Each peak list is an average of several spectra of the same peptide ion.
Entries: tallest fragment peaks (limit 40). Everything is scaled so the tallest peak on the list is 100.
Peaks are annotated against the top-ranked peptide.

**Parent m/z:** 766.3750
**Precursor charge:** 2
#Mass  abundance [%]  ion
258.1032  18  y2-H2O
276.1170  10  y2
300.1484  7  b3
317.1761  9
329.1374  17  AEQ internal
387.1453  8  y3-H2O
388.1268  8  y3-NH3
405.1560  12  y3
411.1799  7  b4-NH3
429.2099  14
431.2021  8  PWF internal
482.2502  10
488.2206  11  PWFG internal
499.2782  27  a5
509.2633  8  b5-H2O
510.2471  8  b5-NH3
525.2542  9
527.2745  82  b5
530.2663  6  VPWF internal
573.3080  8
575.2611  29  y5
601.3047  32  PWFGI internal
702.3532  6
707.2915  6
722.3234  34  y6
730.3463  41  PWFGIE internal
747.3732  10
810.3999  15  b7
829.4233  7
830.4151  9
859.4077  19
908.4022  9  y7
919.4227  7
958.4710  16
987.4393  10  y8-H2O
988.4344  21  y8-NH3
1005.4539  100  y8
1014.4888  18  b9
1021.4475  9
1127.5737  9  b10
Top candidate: VAEQVPWFGIEQE
Estimated confidence: 0.99
Could also be: none
Molecular formula: C71H102N16O22
Theoretical neutral mass: 1530.7355 Da
Intensity explained: 80%
Stretches of unproven order: V1-E3, Q4-V5, Q12-E13

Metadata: The sample was prepared from Zea mays. The fragmentation method was CID.